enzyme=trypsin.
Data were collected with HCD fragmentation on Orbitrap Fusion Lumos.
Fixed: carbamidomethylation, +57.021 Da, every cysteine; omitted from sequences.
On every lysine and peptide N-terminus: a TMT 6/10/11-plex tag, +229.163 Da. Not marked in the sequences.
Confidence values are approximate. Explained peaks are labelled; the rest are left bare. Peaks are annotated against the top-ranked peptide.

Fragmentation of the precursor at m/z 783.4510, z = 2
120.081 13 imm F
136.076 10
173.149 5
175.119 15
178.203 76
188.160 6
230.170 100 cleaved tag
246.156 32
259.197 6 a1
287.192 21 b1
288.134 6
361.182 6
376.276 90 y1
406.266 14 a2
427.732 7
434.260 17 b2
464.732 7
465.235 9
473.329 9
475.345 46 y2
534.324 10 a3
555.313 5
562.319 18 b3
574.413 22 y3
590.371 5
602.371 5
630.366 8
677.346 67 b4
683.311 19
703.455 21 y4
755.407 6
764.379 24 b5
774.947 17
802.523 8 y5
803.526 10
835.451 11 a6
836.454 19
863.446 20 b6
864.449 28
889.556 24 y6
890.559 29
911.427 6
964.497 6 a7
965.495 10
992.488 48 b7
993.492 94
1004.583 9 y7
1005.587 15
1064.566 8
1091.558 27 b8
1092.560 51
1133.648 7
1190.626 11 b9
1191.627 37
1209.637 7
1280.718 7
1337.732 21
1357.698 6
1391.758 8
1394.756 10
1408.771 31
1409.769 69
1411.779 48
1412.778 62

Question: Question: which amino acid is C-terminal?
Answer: Lysine [K].

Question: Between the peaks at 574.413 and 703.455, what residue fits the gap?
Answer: A residue mass of 129.043, that of glutamate (E), matches the observed gap of 129.042.

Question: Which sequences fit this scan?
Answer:
* GFQDSVEVVK	firm, 99%

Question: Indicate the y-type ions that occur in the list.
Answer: y1, y2, y3, y4, y5, y6 and y7.

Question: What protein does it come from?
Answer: Keratinocyte-associated transmembrane protein 2 (Kct2, Q8K201), residues 173 to 182; the same sequence is also encoded elsewhere (other genes: 1).

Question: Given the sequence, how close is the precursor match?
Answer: From the calculated m/z, 783.4506, an error of +0.5 ppm follows.